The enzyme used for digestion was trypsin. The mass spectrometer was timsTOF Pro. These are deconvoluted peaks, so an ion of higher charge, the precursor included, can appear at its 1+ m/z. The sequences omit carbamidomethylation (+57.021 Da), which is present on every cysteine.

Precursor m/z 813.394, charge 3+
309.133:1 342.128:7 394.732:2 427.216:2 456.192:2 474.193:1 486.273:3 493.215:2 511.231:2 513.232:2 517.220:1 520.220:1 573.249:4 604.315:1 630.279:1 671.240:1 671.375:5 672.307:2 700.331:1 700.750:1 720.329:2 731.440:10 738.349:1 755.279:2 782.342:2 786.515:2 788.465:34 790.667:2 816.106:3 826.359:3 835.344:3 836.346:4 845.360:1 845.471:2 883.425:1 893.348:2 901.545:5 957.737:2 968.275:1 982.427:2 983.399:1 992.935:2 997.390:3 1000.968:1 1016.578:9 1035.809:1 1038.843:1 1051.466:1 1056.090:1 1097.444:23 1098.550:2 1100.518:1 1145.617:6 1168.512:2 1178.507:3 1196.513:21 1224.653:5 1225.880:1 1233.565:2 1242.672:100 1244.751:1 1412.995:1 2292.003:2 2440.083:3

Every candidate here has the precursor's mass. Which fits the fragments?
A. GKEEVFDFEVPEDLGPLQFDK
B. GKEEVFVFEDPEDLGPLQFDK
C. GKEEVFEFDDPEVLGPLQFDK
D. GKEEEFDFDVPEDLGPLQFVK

D, GKEEEFDFDVPEDLGPLQFVK.

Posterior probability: 0.99
Peak annotations: y6 at 731.44; y7 at 788.47; y7++ at 394.73; y8 at 901.55; y9 at 1016.58; y10 at 1145.62; y11 at 1242.67; y12++ at 671.38; b5 at 573.25; b6 at 720.33; b7 at 835.34; b8 at 982.43; b9 at 1097.44; b10 at 1196.51; y11-H2O at 1224.65; b10-H2O at 1178.51; b15-H2O++ at 845.36; a10 at 1168.51; int PED at 342.13; int PLQF at 486.27